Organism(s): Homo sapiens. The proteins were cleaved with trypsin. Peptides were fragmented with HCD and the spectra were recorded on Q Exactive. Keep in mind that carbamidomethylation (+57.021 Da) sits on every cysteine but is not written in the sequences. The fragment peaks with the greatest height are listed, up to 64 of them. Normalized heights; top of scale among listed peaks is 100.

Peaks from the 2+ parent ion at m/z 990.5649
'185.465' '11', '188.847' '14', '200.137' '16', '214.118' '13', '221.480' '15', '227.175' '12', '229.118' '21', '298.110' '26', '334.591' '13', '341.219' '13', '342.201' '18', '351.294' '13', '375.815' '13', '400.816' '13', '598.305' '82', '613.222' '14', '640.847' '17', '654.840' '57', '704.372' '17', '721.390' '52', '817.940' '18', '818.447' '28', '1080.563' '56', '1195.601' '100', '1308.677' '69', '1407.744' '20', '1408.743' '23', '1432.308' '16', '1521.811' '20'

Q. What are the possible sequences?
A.
1. DLLLHEPYVDLVNLLLT: fairly high

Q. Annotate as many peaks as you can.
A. 229.118 b2, 342.201 b3, 721.390 b6, 818.447 b7, 1080.563 b9, 1195.601 b10, 598.305 b10(2+), 1308.677 b11, 654.840 b11(2+), 1407.744 b12, 704.372 b12(2+), 1521.811 b13, 817.940 b14(2+), 214.118 int VN, 227.175 int LL, 341.219 int NLL, 1408.743 b12+i

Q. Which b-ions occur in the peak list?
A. b2, b3, b6, b7, b9, b10, b11, b12, b13 and b14.